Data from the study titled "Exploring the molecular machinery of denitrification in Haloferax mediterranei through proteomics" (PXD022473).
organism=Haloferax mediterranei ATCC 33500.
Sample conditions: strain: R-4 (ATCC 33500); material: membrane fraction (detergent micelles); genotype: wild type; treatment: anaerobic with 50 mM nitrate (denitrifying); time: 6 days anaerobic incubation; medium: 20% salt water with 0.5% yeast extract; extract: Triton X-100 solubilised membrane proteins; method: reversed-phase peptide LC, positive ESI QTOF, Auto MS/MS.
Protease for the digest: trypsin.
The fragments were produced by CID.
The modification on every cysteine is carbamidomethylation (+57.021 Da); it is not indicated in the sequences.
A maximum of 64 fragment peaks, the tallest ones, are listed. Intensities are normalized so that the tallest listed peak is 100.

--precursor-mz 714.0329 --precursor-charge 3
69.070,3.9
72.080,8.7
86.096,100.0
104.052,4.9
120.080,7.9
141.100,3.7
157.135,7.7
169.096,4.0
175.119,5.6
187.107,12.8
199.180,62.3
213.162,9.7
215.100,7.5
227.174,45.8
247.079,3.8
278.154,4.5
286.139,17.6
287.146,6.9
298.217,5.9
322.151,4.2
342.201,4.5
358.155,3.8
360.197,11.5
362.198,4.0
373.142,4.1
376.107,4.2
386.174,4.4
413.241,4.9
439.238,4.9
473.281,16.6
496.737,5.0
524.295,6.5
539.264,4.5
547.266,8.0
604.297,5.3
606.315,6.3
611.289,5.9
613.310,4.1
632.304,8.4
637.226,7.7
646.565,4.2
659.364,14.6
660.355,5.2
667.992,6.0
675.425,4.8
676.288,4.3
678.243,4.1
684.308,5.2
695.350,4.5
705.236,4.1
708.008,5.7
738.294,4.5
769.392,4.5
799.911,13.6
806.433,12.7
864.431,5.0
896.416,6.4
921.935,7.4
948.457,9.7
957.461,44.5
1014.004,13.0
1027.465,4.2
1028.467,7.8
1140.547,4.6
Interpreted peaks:
m/z 86.096: imm L/I
m/z 199.180: a2
m/z 227.174: b2
m/z 957.461: y17 2+
m/z 473.281: y4
m/z 659.364: y5
m/z 799.911: y14 2+
m/z 1014.004: y18 2+
m/z 806.433: y6
m/z 360.197: y3
m/z 948.457: y17-H2O 2+
m/z 632.304: b12 2+
m/z 547.266: b10 2+
m/z 120.080: imm F
m/z 921.935: y16 2+
m/z 524.295: y9 2+
m/z 298.217: b3
m/z 175.119: y1
m/z 496.737: b9 2+
m/z 864.431: y15 2+
m/z 439.238: y7 2+
m/z 413.241: b4
Best match: ILADEPDHTTLGAFWLANR
Reliability: 0.99
Modified residues: none
Chemical formula: C97H146N26O29
Theoretical neutral mass: 2139.0749 Da
Precursor mass error: +0.9 ppm
Backbone bonds with an ion: 13 of 18
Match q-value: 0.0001
Order not shown by the fragments: P6-T9, L11-G12, A17-N18